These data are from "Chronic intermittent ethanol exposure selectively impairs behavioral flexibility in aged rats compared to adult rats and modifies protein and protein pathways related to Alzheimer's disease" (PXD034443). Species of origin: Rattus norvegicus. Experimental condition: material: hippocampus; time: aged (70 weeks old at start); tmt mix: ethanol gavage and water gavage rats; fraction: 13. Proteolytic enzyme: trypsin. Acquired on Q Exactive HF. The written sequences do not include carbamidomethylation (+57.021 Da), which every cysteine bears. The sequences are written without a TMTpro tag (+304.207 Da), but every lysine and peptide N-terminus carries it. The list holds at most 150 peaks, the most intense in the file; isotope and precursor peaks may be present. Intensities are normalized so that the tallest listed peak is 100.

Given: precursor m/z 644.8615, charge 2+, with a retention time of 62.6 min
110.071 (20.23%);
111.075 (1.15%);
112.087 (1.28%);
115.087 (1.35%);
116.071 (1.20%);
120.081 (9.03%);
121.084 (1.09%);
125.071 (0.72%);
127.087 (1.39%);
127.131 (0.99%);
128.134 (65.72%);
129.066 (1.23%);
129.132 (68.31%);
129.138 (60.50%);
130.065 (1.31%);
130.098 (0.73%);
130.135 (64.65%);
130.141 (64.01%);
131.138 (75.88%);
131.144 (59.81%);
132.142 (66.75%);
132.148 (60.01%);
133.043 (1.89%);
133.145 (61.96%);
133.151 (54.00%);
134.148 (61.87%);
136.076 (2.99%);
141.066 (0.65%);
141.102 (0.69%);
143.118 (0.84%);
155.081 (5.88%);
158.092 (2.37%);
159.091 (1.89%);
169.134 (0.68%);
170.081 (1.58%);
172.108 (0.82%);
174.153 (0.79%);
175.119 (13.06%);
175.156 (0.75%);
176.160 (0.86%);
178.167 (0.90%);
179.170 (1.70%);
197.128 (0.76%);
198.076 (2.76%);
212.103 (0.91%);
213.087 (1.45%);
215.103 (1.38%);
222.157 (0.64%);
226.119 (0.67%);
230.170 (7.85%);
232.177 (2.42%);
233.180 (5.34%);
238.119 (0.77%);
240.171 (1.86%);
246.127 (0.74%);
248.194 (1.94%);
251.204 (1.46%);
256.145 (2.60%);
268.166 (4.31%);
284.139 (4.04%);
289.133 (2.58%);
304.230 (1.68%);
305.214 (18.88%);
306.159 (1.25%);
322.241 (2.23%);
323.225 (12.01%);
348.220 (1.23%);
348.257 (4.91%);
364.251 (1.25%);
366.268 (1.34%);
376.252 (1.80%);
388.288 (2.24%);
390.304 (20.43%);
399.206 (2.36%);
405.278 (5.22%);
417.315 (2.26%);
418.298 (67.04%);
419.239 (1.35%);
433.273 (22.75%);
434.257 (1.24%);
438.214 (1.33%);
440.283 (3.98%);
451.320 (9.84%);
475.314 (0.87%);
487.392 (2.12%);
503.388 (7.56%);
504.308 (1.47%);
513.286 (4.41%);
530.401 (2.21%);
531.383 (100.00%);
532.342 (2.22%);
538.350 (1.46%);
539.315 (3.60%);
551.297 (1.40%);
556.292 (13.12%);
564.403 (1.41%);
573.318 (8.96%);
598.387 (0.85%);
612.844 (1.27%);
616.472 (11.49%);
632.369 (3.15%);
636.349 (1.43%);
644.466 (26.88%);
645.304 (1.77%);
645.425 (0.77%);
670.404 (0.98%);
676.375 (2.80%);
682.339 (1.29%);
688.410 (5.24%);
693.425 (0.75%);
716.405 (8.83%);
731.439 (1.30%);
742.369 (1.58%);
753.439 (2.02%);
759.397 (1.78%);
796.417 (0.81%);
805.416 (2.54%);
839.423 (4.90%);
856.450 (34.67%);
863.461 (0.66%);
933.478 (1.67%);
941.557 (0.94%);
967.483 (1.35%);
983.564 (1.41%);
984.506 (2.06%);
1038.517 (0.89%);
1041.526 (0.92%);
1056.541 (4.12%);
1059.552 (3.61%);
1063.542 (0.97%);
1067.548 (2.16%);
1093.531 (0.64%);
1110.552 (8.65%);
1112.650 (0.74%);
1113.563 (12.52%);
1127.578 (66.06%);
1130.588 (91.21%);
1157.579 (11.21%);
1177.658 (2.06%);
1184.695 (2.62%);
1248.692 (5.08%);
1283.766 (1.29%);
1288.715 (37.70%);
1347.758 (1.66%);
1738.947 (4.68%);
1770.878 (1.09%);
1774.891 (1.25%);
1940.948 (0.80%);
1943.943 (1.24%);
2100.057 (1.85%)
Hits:
  QPWPGIMR | very strong, 98%
Calculated monoisotopic mass: 1287.7083 Da | Mass error: +0.2 ppm | Bond coverage: 6 of 7 | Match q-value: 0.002 | Taxon: Rattus norvegicus
What each peak is: imm(R-NH3) = 112.087, tag reporter = 127.131, tag reporter = 128.134, tag reporter = 129.132, tag reporter = 129.138, tag reporter = 130.135, tag reporter = 130.141, tag reporter = 131.138, tag reporter = 131.144, tag reporter = 132.142, tag reporter = 132.148, tag reporter = 133.145, tag reporter = 133.151, tag reporter = 134.148, y1-NH3 = 158.092, imm(W) = 159.091, y1 = 175.119, y2-NH3 = 289.133, cleaved tag = 305.214, y2 = 306.159, a1 = 405.278, y3 = 419.239, b1 = 433.273, y5-NH3 = 556.292, y5 = 573.318, parent-NH3^2 = 636.349, a3 = 688.410, b3 = 716.405, y6-NH3 = 742.369, y6 = 759.397, y7-NH3 = 839.423, y7 = 856.450, b6 = 983.564, parent = 1288.715